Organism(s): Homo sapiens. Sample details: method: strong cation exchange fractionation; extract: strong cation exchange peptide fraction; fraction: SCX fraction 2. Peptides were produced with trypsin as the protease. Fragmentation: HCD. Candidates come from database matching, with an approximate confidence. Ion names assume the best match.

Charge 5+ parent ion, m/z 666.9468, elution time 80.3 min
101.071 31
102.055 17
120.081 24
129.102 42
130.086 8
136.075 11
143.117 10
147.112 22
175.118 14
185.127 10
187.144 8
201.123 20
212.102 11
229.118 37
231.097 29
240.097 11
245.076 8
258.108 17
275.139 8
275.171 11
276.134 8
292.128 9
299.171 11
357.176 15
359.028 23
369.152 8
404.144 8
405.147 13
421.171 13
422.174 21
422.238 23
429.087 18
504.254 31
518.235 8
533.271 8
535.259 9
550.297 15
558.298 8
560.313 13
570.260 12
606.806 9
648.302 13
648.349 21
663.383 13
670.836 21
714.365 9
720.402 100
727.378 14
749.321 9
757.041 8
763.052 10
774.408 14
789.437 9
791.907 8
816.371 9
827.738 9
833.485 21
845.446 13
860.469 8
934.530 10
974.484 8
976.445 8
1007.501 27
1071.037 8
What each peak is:
147.112 y1
275.171 y2
422.238 y3
550.297 y4
663.383 y5
720.402 y6
833.485 y7
934.530 y8
606.806 b9++
670.836 b10++
727.378 b11++
757.041 b18+++
129.102 y1-H2O
130.086 y1-NH3
533.271 y4-NH3
299.171 internal GLQ
101.071 imm. Q
102.055 imm. E
120.081 imm. F
136.075 imm. Y
Likeliest peptide: LKKKDFEYC[+57.0215]QLQSKVEDEQTLGLQFQK, strong
Mods: carbamidomethylation on C9 | Elemental formula: C148H236N38O47S | Precursor neutral mass: 3329.698 Da